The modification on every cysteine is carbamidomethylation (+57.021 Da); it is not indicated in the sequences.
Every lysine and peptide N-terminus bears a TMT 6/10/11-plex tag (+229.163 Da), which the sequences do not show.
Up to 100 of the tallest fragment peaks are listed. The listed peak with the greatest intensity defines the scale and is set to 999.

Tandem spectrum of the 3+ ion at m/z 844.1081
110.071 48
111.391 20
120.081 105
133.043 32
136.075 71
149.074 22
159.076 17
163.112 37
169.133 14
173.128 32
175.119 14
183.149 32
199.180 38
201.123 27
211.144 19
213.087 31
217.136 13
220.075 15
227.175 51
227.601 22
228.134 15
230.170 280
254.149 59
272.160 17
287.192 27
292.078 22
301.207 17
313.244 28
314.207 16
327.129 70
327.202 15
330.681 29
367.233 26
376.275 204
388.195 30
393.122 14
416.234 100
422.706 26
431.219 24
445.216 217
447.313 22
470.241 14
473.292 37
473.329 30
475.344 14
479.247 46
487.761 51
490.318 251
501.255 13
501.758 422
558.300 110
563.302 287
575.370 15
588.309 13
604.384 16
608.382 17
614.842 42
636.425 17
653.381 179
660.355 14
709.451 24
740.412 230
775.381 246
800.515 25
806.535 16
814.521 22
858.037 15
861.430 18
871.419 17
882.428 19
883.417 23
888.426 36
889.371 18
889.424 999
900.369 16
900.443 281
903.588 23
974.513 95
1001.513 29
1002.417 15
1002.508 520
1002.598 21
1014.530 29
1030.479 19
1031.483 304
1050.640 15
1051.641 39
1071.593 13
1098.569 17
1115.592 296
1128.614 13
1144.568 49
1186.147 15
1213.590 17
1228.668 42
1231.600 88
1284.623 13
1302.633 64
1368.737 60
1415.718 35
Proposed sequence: ADFPDNILIASIMCSYNK, 99%
Calculated monoisotopic mass: 2529.3013 Da; Mass error: +0.5 ppm; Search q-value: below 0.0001; From protein: Dihydropyrimidine dehydrogenase [NADP(+)] (Dpyd, Q8CHR6); Observed mass: 2529.302 Da
Matched peaks: [(889.424, "b6"), (1002.508, "b7"), (1031.483, "y6"), (1115.592, "b8"), (563.302, "b3"), (900.443, "y5"), (230.170, "cleaved tag"), (490.318, "y2"), (775.381, "b5"), (740.412, "y4"), (376.275, "y1"), (653.381, "y3"), (120.081, "F immonium"), (416.234, "b2"), (974.513, "a7"), (1231.600, "y8"), (136.075, "Y immonium"), (327.129, "int. PDN"), (1302.633, "y9"), (1368.737, "b11-H2O"), (254.149, "int. IAS-H2O"), (227.175, "int. IL"), (1144.568, "y7"), (1228.668, "b9"), (199.180, "int. IL-CO"), (473.292, "y2-NH3"), (1415.718, "y10"), (173.128, "int. SI-CO"), (133.043, "C(cam) immonium"), (213.087, "int. PD"), (201.123, "int. SI"), (883.417, "y5-NH3"), (292.078, "int. MC"), (882.428, "y5-H2O"), (861.430, "a6"), (301.207, "b1"), (159.076, "int. AS"), (871.419, "b6-H2O"), (1098.569, "b8-NH3"), (272.160, "int. IAS"), (1213.590, "y8-H2O"), (228.134, "int. NI"), (660.355, "b4"), (1284.623, "y9-H2O")]

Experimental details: This one is from Mus musculus. The sample: strain: C57BL/6N; sex: male and female mixed in TMT set. Proteolytic enzyme: trypsin. Run on Orbitrap Exploris 240, fragmented with HCD.